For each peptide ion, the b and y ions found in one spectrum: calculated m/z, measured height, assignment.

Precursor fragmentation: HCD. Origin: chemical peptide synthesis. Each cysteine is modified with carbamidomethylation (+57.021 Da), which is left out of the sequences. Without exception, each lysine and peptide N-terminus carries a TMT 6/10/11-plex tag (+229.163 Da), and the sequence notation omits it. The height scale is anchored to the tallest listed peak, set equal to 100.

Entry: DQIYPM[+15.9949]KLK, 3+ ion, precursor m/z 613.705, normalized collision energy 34
1090.7058 9 y5
749.4031 73 b4
747.9595 21 y8++
732.4203 11 b8++
683.9302 12 y7++
675.8782 9 b7++
627.3882 38 y6++
586.3398 100 b3
545.8566 66 y5++
489.3598 29 y2
473.2557 52 b2
423.8125 19 y3++
376.2757 58 y1
345.1971 86 b1

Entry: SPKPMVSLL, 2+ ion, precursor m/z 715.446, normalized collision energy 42
1185.7065 1 b7
1113.6903 11 y8
1098.6746 2 b6
1016.6376 3 y7
999.6061 5 b5
771.5129 10 b3
659.3796 11 y6
649.8990 5 b8++
593.3569 53 b7++
549.8409 51 b6++
500.3067 100 b5++
434.7865 8 b4++
431.2864 13 y4
332.2180 1 y3
317.2022 68 b1
245.1860 8 y2
132.1019 2 y1

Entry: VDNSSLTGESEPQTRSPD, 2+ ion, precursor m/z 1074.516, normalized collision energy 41
1704.7671 3 y16
1503.6921 3 y14
1416.6602 4 y13
1348.6429 8 b11
1303.5760 8 y12
1219.6003 7 b10
1202.5284 9 y11
1145.5070 3 y10
1132.5684 14 b9
1016.4644 13 y9
1003.5258 7 b8
946.5043 13 b7
929.4323 6 y8
915.9552 3 b15++
845.4566 24 b6
800.3897 77 y7
732.3726 41 b5
703.3369 2 y6
645.3405 24 b4
575.2784 12 y5
558.3085 31 b3
474.2307 10 y4
444.2656 100 b2
329.2386 40 b1
318.1296 12 y3
231.0975 36 y2

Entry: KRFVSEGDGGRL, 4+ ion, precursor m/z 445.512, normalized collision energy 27
790.3690 3 y8
703.3369 4 y7
631.8847 5 b7++
603.3740 7 b6++
574.2944 19 y6
538.8527 2 b5++
517.2729 10 y5
497.9489 7 b10+++
478.9417 6 b9+++
459.9345 100 b8+++
421.5922 14 b7+++
402.5851 27 b6+++
402.2459 42 y4
372.2682 2 b2++
359.5709 5 b5+++
345.2245 4 y3
330.5602 3 b4+++
297.5374 1 b3+++
288.2030 2 y2
287.6508 3 y6++
259.1401 7 y5++
248.5146 3 b2+++
132.1019 3 y1

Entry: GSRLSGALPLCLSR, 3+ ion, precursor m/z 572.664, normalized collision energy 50
1186.6613 4 y11
1073.5771 10 y10
1068.6364 1 b9
986.5452 6 y9
971.5836 13 b8
929.5237 3 y8
858.4995 29 b7
787.4623 22 b6
771.4372 19 b13++
745.4025 45 y6
715.4008 3 y13++
648.3497 26 y5
643.4089 3 b4
591.3638 6 b10++
535.2657 26 y4
534.8218 23 b9++
530.3248 5 b3
486.2954 64 b8++
429.7534 69 b7++
394.2348 23 b6++
375.2350 17 y3
374.2237 20 b2
365.7241 4 b5++
322.2081 3 b4++
287.1917 19 b1
268.1365 1 y4++
265.6660 22 b3++
262.1510 21 y2
175.1190 100 y1

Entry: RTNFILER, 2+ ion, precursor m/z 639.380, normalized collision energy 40
974.5984 4 b6
892.4887 13 y7
861.5144 8 b5
791.4410 6 y6
748.4304 17 b4
677.3981 7 y5
601.3619 9 b3
552.3242 5 b7++
530.3297 5 y4
487.8029 5 b6++
487.3190 4 b2
386.2713 10 b1
374.7188 16 b4++
339.2027 1 y5++
304.1616 8 y2
175.1190 100 y1

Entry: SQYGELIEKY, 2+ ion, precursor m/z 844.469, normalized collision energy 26
1371.7357 14 y9
1243.6771 22 y8
1149.5989 32 b8
1080.6139 32 y7
1023.5924 7 y6
1020.5563 30 b7
907.4723 29 b6
894.5498 29 y5
794.3882 36 b5
781.4657 25 y4
753.9321 100 b9++
668.3817 34 y3
665.3456 11 b4
608.3242 26 b3
539.3391 41 y2
445.2608 27 b2
317.2022 16 b1